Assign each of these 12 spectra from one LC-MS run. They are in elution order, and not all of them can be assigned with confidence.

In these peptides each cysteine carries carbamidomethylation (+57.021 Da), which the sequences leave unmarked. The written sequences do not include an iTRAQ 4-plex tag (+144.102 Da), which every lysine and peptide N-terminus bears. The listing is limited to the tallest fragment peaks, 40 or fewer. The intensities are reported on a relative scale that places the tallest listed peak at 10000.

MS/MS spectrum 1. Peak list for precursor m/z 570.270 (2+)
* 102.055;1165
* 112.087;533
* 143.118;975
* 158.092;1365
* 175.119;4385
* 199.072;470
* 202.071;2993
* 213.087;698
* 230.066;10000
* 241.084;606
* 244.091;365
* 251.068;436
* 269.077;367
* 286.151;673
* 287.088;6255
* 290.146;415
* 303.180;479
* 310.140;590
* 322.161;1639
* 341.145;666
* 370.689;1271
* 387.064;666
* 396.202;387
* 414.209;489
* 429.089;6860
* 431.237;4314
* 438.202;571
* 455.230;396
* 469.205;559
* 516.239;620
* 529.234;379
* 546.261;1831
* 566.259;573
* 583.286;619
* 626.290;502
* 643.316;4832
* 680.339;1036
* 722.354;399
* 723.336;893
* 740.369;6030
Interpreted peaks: nothing assigned
Peptide call: no reliable match
Neutral mass: 1138.525 Da

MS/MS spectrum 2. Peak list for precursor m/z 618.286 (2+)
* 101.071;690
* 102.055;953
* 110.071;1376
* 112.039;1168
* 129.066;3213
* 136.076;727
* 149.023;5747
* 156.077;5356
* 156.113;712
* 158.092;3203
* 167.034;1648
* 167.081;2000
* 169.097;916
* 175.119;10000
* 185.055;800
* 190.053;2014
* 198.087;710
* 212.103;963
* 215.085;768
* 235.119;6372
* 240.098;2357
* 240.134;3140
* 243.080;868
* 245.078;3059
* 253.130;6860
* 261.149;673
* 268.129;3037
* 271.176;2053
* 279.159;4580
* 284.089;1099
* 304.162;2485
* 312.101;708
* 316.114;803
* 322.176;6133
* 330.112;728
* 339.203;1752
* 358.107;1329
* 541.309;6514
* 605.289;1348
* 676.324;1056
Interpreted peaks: nothing assigned
Peptide call: not identified
Neutral mass: 1234.557 Da

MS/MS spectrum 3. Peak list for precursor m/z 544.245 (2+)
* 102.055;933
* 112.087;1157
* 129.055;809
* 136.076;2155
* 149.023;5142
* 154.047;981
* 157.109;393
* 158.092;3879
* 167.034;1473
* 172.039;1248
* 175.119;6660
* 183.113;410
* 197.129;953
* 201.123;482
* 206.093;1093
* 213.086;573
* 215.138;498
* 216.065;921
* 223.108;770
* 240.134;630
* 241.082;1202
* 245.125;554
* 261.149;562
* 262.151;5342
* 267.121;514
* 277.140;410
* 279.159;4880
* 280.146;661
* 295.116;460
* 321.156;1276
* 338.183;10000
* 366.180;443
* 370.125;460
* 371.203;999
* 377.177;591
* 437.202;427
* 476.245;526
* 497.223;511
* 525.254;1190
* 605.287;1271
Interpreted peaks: nothing assigned
Peptide call: unassigned
Neutral mass: 1086.475 Da

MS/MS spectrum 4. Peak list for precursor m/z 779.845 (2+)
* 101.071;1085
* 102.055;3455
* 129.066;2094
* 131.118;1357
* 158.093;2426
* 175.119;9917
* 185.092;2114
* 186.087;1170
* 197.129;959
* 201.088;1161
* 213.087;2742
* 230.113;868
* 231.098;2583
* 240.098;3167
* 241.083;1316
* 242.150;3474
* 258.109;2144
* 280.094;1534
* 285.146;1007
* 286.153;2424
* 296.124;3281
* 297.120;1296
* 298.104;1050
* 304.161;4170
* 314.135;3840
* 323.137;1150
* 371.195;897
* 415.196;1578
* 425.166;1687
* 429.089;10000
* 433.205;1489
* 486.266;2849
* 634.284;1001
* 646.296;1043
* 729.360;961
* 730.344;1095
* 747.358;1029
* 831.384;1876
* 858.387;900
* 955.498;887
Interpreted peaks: nothing assigned
Peptide call: unidentified
Neutral mass: 1557.675 Da

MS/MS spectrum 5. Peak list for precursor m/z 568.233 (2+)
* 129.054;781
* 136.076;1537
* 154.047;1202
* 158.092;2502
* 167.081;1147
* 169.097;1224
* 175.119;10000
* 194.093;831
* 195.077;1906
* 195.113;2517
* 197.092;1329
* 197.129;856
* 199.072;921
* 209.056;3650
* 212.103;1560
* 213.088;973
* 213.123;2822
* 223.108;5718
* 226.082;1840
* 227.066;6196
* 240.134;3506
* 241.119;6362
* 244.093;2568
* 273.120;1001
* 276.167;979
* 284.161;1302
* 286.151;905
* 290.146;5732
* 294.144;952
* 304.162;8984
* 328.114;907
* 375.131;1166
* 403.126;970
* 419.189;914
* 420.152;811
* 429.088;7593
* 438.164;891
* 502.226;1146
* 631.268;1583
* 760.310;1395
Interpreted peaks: nothing assigned
Peptide call: unidentified
Neutral mass: 1134.451 Da

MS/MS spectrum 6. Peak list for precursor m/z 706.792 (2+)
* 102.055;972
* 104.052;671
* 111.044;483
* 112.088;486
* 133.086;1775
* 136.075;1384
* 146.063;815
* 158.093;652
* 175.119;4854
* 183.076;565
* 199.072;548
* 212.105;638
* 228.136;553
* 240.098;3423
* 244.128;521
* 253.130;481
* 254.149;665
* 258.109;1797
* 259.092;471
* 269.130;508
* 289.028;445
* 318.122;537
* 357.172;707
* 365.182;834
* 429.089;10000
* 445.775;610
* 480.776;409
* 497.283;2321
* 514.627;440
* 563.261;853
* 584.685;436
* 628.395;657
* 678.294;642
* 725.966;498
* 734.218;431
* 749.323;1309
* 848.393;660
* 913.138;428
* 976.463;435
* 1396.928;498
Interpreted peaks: nothing assigned
Peptide call: not identified
Neutral mass: 1411.569 Da

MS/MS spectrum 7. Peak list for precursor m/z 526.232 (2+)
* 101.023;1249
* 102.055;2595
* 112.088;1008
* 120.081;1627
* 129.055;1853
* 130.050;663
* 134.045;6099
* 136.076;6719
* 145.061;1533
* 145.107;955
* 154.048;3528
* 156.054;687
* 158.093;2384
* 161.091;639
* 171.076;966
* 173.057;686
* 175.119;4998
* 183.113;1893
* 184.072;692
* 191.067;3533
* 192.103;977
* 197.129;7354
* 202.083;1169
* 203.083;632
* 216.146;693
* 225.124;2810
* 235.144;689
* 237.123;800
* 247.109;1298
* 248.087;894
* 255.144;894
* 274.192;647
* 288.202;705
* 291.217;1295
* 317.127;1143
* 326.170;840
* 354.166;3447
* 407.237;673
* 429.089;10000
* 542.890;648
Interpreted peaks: nothing assigned
Peptide call: no peptide assigned
Neutral mass: 1050.449 Da

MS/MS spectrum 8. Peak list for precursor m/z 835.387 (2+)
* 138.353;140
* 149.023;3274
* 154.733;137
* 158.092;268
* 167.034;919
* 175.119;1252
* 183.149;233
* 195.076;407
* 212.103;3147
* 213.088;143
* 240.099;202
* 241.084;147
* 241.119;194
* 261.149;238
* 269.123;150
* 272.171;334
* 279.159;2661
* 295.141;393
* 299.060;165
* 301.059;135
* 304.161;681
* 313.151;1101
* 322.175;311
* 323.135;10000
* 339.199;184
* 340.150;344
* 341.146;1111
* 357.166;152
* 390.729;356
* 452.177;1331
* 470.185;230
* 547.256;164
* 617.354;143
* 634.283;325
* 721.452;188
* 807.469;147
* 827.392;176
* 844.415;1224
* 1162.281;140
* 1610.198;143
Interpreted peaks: nothing assigned
Peptide call: no reliable match
Neutral mass: 1668.759 Da

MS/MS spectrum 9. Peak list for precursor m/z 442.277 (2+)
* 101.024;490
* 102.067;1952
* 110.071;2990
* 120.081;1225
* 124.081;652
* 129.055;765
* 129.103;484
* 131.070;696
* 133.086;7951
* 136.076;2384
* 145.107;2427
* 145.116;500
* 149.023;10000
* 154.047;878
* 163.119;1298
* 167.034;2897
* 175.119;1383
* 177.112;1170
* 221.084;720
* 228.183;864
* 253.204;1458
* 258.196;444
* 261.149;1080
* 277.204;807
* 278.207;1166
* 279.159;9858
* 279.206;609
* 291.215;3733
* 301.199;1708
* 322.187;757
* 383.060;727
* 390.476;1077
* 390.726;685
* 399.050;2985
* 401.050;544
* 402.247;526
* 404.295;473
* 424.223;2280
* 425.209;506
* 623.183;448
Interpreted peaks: nothing assigned
Peptide call: unidentified
Neutral mass: 882.539 Da

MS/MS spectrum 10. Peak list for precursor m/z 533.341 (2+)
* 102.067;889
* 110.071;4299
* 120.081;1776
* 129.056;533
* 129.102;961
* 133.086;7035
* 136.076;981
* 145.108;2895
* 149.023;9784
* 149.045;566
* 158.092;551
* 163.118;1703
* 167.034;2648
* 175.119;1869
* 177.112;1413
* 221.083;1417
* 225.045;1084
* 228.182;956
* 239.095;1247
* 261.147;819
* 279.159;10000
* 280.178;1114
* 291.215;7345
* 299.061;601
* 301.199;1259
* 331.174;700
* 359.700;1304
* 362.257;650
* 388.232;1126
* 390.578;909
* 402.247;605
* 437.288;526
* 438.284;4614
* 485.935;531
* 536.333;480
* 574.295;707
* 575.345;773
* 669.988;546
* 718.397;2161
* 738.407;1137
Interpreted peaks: nothing assigned
Peptide call: no reliable match
Neutral mass: 1064.667 Da

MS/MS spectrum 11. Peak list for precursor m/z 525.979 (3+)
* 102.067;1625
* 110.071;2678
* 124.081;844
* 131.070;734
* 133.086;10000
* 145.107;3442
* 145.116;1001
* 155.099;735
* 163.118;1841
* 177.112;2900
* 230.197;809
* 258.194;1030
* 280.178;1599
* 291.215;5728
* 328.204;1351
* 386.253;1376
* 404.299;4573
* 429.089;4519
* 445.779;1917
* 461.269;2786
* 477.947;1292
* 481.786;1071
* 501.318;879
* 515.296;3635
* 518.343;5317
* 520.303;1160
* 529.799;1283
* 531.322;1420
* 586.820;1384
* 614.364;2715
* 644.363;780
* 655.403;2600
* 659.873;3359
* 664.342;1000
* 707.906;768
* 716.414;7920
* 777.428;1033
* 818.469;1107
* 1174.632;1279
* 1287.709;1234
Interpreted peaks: nothing assigned
Peptide call: unassigned
Neutral mass: 1574.915 Da

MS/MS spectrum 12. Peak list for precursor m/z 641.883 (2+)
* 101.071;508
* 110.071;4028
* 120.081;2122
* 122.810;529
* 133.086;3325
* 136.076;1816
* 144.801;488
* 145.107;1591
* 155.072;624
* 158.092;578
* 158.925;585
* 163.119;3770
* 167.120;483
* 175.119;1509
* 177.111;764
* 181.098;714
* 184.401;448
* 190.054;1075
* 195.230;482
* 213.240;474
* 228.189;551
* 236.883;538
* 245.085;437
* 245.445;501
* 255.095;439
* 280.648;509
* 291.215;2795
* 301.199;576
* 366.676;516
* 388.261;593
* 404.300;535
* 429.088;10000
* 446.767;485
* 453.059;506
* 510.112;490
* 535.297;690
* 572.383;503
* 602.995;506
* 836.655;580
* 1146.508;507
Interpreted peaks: nothing assigned
Peptide call: no peptide assigned
Neutral mass: 1281.751 Da

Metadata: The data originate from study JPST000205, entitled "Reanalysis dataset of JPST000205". The biological material was derived from Homo sapiens. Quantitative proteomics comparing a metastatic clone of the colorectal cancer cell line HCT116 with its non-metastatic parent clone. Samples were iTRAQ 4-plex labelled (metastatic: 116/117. Experimental condition: strain: HCT116; material: cells; health: colorectal cancer; itraq mix: metastatic clone (116, 117) vs non-metastatic parent clone (114, 115). enzyme=trypsin. Mass spectrometer used: LTQ Orbitrap Velos.